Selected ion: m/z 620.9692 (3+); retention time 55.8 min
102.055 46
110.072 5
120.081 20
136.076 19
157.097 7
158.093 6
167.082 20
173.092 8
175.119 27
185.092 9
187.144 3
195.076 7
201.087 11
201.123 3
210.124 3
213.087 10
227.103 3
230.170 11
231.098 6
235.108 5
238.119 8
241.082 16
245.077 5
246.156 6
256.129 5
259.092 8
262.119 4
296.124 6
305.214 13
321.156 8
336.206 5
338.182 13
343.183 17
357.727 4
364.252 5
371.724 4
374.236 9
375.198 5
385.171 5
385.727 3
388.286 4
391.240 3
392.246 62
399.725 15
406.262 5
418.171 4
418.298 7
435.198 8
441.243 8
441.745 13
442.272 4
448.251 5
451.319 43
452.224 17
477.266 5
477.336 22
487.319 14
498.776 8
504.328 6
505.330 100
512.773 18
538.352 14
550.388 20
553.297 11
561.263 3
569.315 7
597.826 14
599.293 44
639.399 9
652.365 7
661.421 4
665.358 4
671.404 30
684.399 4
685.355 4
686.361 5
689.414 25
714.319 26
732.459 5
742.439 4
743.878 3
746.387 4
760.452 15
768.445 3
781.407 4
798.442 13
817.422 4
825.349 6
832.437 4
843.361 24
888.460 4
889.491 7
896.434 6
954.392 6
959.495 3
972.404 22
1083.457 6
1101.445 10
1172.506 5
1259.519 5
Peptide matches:
1. (tmtpro)-SIPSAEEEDFNYR	0.99
Theoretical neutral mass: 1859.8862 Da; Precursor mass error: -0.2 ppm; Intensity explained: 64%; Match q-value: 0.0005; Measured neutral mass: 1859.886 Da; Order not shown by the fragments: none
Assigned peaks: E immonium = 102.06; F immonium = 120.08; Y immonium = 136.08; int PS-CO = 157.10; y(1)-NH3+ = 158.09; int PS-H2O = 167.08; int AE-CO = 173.09; y(1)+ = 175.12; int PS = 185.09; int AE = 201.09; int EE-CO = 231.10; int PSA-H2O = 238.12; int EE-H2O = 241.08; int ED = 245.08; int PSA = 256.13; int EE = 259.09; int FN = 262.12; cleaved tag = 305.21; y(2)-NH3+ = 321.16; y(2)+ = 338.18; a(1)+ = 364.25; int PSAE = 385.17; b(1)+ = 392.25; y(3)-NH3+ = 435.20; y(3)+ = 452.22; a(2)+ = 477.34; b(2)-H2O+ = 487.32; b(2)+ = 505.33; y(4)+ = 599.29; a(4)+ = 661.42; b(4)-H2O+ = 671.40; b(4)+ = 689.41; y(5)+ = 714.32; a(5)+ = 732.46; b(5)-H2O+ = 742.44; b(5)+ = 760.45; y(6)-H2O+ = 825.35; y(6)+ = 843.36; b(6)+ = 889.49; y(7)-H2O+ = 954.39; y(7)+ = 972.40; y(8)+ = 1101.45; y(10)+ = 1259.52
Apparently also in the isolation window: (tmtpro)-IHENPELGYEEVETSK(tmtpro)/4 at m/z 621.33, with y(1)+ = 451.32; y(2)+ = 538.35; y(3)+ = 639.40; b(3)+ = 684.40; y(4)+ = 768.45; b(4)+ = 798.44

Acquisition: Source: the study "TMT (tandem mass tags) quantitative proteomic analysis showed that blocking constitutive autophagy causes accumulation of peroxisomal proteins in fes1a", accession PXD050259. This one is from Arabidopsis thaliana. Sample conditions: material: seedlings; medium: MS solid medium. The peptides come from proteins digested with trypsin. For these measurements the instrument was Q Exactive HF and fragmentation was done by HCD.